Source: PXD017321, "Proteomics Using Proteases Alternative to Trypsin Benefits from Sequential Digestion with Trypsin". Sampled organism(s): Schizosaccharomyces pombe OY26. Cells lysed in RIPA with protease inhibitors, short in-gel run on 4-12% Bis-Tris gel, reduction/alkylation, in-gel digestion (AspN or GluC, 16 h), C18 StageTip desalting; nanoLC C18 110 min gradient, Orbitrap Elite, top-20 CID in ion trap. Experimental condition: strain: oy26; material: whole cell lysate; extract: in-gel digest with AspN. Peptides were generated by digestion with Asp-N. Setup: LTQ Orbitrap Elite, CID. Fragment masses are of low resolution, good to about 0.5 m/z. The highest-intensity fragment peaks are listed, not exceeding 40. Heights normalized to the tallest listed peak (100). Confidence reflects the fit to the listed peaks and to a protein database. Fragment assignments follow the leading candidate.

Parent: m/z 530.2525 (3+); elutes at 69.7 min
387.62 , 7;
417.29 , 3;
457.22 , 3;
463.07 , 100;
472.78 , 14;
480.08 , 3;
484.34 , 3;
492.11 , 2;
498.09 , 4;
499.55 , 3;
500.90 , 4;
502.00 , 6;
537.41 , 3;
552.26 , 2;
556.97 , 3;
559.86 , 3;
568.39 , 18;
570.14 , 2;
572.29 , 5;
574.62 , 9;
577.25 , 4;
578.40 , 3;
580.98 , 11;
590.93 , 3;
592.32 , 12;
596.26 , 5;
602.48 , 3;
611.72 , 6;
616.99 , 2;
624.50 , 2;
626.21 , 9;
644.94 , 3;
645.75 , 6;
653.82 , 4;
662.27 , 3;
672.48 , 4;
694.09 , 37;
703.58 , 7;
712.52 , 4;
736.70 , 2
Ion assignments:
y12^3: 463.07
y10^2: 580.98
y5: 592.32
y12^2: 694.09
Potential peptides:
- DSPESAC(cam)HLAKQVF | very strong, 99%
PTMs: carbamidomethylation on C7 | Chemical formula: C68H105N19O23S | Calculated mass: 1587.7351 Da | Matched intensity: 49% | Bond coverage: 3 of 13 | Taxon: Schizosaccharomyces pombe | Measured neutral mass: 1587.736 Da